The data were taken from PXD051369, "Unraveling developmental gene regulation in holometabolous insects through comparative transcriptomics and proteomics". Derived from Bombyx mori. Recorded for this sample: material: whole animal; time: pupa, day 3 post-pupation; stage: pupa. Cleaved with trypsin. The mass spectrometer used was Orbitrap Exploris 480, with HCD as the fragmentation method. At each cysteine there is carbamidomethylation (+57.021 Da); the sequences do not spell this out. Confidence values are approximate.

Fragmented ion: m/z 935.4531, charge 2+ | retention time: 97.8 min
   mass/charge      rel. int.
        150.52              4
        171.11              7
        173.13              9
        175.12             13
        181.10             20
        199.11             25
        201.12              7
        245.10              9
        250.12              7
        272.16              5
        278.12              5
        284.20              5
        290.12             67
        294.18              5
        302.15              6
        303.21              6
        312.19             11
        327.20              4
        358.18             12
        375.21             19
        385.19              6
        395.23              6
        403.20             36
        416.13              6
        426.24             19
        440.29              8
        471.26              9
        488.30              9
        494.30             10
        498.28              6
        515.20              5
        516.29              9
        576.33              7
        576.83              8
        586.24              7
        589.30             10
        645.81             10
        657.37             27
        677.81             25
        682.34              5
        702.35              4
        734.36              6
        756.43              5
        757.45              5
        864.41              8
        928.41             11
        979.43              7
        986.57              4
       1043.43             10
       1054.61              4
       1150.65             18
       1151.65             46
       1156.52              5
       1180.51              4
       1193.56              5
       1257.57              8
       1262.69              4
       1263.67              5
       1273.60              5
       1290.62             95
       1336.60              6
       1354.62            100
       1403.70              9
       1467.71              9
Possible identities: {"TGMLLPTLDM(+15.99)TMMKDR": "40%", "TGMLLPTLDMTM(+15.99)MKDR": "30%", "TGMLLPTLDMTMM(+15.99)KDR": "25%"}
Observed mass: 1868.892 Da
Interpreted peaks, assuming the first: 175.12 y1, 928.41 y7, 1043.43 y8, 1156.52 y9, 1257.57 y10, 1354.62 y11, 677.81 y11++, 1467.71 y12, 734.36 y12++, 290.12 b3, 403.20 b4, 516.29 b5, 864.41 y7-CH4SO, 979.43 y8-CH4SO, 1193.56 y10-CH4SO, 1290.62 y11-CH4SO, 1336.60 y11-H2O, 645.81 y11-CH4SO++, 1403.70 y12-CH4SO, 385.19 b4-H2O, 498.28 b5-H2O, 375.21 a4, 488.30 a5, 294.18 int(LPT-H2O), 302.15 int(GML), 312.19 int(LPT)